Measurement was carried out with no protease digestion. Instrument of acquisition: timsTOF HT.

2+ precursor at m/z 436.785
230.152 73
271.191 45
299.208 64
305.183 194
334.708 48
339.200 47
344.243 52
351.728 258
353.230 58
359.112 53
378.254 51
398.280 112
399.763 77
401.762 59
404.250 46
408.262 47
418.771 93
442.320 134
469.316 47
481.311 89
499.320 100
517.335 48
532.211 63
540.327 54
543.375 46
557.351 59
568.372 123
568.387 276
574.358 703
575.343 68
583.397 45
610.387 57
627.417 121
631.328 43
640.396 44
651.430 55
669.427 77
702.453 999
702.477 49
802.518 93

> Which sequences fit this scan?
AVKGLVTKG
Certainty: near certain
Alternative assignments: nothing close

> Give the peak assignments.
230.152 is internal TK, 299.208 is b3, 305.183 is y3, 339.200 is b4-NH3, 351.728 is y7++, 398.280 is internal VKGL, 404.250 is y4, 469.316 is b5, 499.320 is y5-H2O, 517.335 is y5, 568.387 is b6, 574.358 is y6, 651.430 is b7-H2O, 669.427 is b7, 702.453 is y7